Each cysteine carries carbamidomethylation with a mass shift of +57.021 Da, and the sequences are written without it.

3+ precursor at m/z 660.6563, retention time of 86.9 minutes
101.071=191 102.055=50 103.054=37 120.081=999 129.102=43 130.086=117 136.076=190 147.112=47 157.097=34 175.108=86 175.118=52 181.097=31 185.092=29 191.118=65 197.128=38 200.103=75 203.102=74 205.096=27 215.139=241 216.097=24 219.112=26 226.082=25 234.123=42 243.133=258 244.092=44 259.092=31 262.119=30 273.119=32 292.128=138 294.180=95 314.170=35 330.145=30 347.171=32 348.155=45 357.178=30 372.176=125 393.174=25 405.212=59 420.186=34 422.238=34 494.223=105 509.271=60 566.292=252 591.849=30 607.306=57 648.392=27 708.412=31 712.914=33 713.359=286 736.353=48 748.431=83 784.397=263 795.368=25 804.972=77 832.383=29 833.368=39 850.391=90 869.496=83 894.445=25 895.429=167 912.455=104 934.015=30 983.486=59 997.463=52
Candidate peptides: {"TTYQIENFAQAFGSQFK": "99%"}
Modifications: none; Formula: C91H130N22O28; Calculated monoisotopic mass: 1978.9425 Da; Share of listed intensity explained: 85%; Cleavages seen: 14 of 16; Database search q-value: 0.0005; Protein: Zinc finger protein 281 (ZNF281, Q9Y2X9); Residues: 824-840; Species: Homo sapiens; Observed mass: 1978.947 Da
Annotation: 101.071 is immonium Q | 102.055 is immonium E | 120.081 is immonium F | 129.102 is y1-18 | 130.086 is y1-17 | 136.076 is immonium Y | 147.112 is y1 | 175.108 is a2 | 185.092 is b2-18 | 191.118 is FA-28 internal | 200.103 is AQ internal | 203.102 is b2 | 205.096 is FG internal | 215.139 is IE-28 internal | 216.097 is SQ internal | 219.112 is FA internal | 226.082 is EN-18 internal | 234.123 is NF-28 internal | 243.133 is IE internal | 244.092 is EN internal | 262.119 is NF internal | 273.119 is GSQ internal | 292.128 is YQ internal | 294.180 is y2 | 347.171 is FAQ internal | 348.155 is b3-18 | 357.178 is IEN internal | 393.174 is TYQ internal | 405.212 is y3-17 | 420.186 is FGSQ internal | 422.238 is y3 | 494.223 is b4 | 509.271 is y4 | 566.292 is y5 | 607.306 is b5 | 713.359 is y6 | 736.353 is b6 | 784.397 is y7 | 832.383 is b7-18 | 833.368 is b7-17 | 850.391 is b7 | 894.445 is y8-18 | 895.429 is y8-17 | 912.455 is y8 | 983.486 is y9 | 997.463 is b8

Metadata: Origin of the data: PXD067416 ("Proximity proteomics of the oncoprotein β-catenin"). The sample analysed here came from Homo sapiens. Recorded for this sample: strain: HEK293T; material: cells, streptavidin pull-down of biotinylated proteins; treatment: biotin; dose: 500 µM biotin; time: 0.5 h biotin labelling; medium: DMEM with 10% fetal bovine serum. The protease used was trypsin. The instrument in this experiment was LTQ Orbitrap Velos; ions were fragmented by HCD.